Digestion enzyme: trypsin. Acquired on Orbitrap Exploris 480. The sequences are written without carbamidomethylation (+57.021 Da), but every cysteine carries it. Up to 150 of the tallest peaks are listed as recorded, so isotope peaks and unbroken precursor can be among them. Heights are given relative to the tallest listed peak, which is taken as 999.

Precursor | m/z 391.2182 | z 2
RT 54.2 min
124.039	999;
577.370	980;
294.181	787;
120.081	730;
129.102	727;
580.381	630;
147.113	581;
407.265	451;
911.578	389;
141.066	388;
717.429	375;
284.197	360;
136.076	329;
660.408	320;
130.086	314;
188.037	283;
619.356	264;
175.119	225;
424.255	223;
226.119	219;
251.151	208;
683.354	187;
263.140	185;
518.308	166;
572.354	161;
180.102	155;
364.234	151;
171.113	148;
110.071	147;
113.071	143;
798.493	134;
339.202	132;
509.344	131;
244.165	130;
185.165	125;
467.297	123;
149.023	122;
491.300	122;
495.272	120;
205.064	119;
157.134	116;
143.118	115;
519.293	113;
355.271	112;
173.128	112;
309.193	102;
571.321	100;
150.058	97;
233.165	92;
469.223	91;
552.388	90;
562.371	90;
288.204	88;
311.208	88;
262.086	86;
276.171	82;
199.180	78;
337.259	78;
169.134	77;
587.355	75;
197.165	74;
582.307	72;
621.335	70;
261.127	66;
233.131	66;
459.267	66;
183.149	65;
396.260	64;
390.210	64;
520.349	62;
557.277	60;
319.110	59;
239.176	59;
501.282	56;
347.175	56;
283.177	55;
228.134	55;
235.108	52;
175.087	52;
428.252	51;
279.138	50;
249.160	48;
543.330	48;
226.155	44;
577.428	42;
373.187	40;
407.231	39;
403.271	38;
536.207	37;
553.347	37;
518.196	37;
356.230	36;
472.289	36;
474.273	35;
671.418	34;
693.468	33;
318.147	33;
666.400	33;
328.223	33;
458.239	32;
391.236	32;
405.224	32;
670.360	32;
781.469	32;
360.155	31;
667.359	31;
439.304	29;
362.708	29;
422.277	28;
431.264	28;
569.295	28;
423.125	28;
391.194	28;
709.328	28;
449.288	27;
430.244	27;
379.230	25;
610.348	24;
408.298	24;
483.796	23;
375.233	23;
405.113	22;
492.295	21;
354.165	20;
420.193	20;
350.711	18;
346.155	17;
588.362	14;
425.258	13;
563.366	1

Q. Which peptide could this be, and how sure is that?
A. {"GM(ox)GLLFK": "confident"}

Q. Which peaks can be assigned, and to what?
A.
| m/z | ion |
|---|---|
| 147.113 | y1 |
| 294.181 | y2 |
| 407.265 | y3 |
| 520.349 | y4 |
| 577.370 | y5 |
| 362.708 | y6^2 |
| 205.064 | b2 |
| 262.086 | b3 |
| 129.102 | y1-18 |
| 130.086 | y1-17 |
| 276.171 | y2-18 |
| 660.408 | y6-64 |
| 141.066 | b2-64 |
| 424.255 | b5-64 |
| 571.321 | b6-64 |
| 284.197 | GLL internal |
| 318.147 | M(ox)GL internal |
| 431.264 | GLLF internal |
| 120.081 | immonium F |
| 425.258 | b5-64 iso1 |

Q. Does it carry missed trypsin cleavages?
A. There are none.